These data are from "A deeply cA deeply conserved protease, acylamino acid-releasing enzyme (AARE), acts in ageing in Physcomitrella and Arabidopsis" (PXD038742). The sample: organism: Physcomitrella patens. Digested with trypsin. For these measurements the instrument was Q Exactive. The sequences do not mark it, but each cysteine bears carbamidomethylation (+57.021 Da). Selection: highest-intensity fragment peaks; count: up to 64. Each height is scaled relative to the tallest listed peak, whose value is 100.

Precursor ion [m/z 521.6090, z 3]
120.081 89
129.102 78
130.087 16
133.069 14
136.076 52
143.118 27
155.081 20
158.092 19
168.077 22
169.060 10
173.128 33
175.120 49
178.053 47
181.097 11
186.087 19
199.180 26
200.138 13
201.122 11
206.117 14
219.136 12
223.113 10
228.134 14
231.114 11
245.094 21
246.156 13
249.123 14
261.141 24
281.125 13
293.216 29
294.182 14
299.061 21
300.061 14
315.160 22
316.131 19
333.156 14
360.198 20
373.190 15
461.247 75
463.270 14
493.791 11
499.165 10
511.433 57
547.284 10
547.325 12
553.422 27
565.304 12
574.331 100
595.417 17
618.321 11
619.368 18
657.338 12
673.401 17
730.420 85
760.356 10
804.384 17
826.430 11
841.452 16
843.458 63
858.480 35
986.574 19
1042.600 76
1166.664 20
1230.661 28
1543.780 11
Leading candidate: QGFPM(+15.99)KQGVLTQGR
How sure: very high
Bond coverage: 10 of 13
Neutral mass: 1561.805 Da
Order not shown by the fragments: Q1-G2, P4-M5, Q12-G13
Annotated peaks: immonium F = 120.081, a2 = 158.092, b2-H2O = 168.077, b2-NH3 = 169.060, y1 = 175.120, b2 = 186.087, b3-NH3 = 316.131, b3 = 333.156, y3 = 360.198, int. PM(+15.99)K = 373.190, y4 = 461.247, y9^2+ = 493.791, y5 = 574.331, b12-H2O^2+ = 657.338, y6 = 673.401, y7 = 730.420, y8-NH3 = 841.452, y8 = 858.480, y9 = 986.574, y11-CH4SO = 1166.664, y11 = 1230.661